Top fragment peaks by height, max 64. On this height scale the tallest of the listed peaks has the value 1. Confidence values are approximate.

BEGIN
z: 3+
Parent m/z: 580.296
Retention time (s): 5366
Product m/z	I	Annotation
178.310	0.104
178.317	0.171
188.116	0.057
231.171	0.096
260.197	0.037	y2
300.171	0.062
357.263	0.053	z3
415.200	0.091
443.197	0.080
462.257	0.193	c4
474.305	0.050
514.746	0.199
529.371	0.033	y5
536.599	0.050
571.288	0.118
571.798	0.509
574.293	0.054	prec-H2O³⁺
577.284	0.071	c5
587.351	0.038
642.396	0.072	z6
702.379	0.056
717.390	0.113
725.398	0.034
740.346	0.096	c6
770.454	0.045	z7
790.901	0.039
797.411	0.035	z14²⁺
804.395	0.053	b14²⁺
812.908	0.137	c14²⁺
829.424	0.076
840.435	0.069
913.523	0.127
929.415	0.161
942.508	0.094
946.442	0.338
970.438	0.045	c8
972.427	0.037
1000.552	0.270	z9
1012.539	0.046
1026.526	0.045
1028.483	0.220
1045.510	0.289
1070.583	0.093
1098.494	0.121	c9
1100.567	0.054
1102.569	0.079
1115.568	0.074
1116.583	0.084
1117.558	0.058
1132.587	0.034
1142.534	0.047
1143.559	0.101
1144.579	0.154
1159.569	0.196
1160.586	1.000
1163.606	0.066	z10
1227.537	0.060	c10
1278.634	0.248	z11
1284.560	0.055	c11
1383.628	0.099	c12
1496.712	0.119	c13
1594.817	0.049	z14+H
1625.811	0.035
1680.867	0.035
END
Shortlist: {"EITTDYETQEGVIKL": 0.99}
PTMs: none | Monoisotopic mass: 1737.8673 Da | Intensity explained: 27% | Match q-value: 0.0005 | From protein: Cadherin-11 (CDH11, P55287) | Protein positions: 317-331 | Taxon: Homo sapiens | Precursor neutral mass: 1737.866 Da | Order taken from the database: I2-T4, E7-T8

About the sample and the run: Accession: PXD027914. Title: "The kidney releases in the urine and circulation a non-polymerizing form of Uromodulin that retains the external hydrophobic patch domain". Organism of origin: Homo sapiens. Recorded for this sample: method: Orbitrap Fusion Lumos, chymotrypsin digest, EThcD. Cleavage enzyme: chymotrypsin. The method of fragmentation was EThcD.